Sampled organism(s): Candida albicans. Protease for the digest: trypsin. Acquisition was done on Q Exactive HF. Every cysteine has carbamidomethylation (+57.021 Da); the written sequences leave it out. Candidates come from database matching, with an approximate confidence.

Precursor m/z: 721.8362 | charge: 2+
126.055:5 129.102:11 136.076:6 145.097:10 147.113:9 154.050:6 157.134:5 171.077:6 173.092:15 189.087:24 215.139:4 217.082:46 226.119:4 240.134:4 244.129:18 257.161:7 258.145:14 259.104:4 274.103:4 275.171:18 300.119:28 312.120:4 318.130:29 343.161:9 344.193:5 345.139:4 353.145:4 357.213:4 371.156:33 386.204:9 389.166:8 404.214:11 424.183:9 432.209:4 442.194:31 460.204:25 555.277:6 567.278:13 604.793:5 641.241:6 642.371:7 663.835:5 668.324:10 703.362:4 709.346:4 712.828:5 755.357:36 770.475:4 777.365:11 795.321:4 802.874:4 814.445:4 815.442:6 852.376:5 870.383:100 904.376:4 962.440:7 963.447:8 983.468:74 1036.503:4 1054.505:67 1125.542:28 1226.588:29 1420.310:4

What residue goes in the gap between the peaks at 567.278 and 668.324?
A gap of 101.046 fits threonine (T), residue mass 101.048.

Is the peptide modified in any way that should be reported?
None to report.

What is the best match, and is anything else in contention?
SETAAIDSTYEQK (confidence 99%)

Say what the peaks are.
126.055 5 ?
129.102 11 y1-H2O
136.076 6 immonium Y
145.097 10 internal-TA-CO
147.113 9 y1
154.050 6 ?
157.134 5 ?
171.077 6 ?
173.092 15 internal-TA
189.087 24 a2
215.139 4 ?
217.082 46 b2
226.119 4 internal-TAA-H2O
240.134 4 ?
244.129 18 internal-TAA
257.161 7 y2-H2O
258.145 14 y2-NH3
259.104 4 ?
274.103 4 ?
275.171 18 y2
300.119 28 b3-H2O
312.120 4 ?
318.130 29 b3
343.161 9 ?
344.193 5 ?
345.139 4 ?
353.145 4 ?
357.213 4 internal-TAAI
371.156 33 b4-H2O
386.204 9 y3-H2O
389.166 8 b4
404.214 11 y3
424.183 9 ?
432.209 4 a5
442.194 31 b5-H2O
460.204 25 b5
555.277 6 b6-H2O
567.278 13 y4
604.793 5 y11-H2O++
641.241 6 ?
642.371 7 ?
663.835 5 ?
668.324 10 y5
703.362 4 ?
709.346 4 ?
712.828 5 p-H2O++
755.357 36 y6
770.475 4 ?
777.365 11 ?
795.321 4 ?
802.874 4 ?
814.445 4 ?
815.442 6 ?
852.376 5 y7-H2O
870.383 100 y7
904.376 4 ?
962.440 7 ?
963.447 8 ?
983.468 74 y8
1036.503 4 y9-H2O
1054.505 67 y9
1125.542 28 y10
1226.588 29 y11
1420.310 4 ?

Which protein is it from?
V-type proton ATPase subunit E (VMA4, O94072), residues 48 to 60.

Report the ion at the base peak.
m/z 870.383, ion y7, the last 7 residues (DSTYEQK), charge 1+.